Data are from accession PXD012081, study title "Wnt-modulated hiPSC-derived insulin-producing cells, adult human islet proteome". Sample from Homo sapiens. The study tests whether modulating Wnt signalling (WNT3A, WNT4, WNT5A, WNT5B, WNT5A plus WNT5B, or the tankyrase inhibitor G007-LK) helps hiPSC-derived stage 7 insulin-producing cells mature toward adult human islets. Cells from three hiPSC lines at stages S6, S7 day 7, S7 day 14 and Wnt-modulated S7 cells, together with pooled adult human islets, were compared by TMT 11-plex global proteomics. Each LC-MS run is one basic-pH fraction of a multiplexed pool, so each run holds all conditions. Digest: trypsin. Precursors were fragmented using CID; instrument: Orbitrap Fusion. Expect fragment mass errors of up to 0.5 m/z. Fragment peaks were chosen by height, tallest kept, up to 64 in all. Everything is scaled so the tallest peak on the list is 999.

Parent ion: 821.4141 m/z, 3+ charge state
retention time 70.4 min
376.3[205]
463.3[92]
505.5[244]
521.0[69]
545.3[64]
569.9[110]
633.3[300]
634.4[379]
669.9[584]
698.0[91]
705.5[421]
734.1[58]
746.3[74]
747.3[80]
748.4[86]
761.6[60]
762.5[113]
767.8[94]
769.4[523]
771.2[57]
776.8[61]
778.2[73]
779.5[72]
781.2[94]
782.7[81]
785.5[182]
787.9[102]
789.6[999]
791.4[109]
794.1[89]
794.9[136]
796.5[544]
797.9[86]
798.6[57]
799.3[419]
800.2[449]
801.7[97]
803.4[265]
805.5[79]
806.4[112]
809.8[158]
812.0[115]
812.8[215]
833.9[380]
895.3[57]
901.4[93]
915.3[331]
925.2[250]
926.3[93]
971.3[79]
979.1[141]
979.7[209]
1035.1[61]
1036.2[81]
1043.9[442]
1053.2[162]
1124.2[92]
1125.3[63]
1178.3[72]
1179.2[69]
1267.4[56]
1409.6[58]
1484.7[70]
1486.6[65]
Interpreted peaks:
376.3 → y1
463.3 → y5²⁺
505.5 → y2 or b7²⁺
569.9 → b8²⁺
633.3 → y3
634.4 → b9²⁺
669.9 → b10²⁺
705.5 → b11²⁺
769.4 → b12²⁺
779.5 → y4-NH3
796.5 → y4
799.3 → b5
833.9 → b13²⁺
915.3 → b14²⁺
925.2 → y5
926.3 → y5 M+1
979.7 → b15²⁺
1035.1 → b16-H2O²⁺
1043.9 → b16²⁺
1267.4 → b9
1409.6 → b11
Best match: [+229.1629]-DHAM[+15.9949]VPLEEAAQEYQEK[+229.1629]
Confidence: almost certain
Theoretical neutral mass: 2461.2201 Da | Mass error: +0.2 ppm | Matched intensity: 51% | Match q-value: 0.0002 | Source protein: E3 ubiquitin-protein ligase TRIM21 (TRIM21, P19474) | Species: Homo sapiens | Stretches of unproven order: D1-V5, P6-E8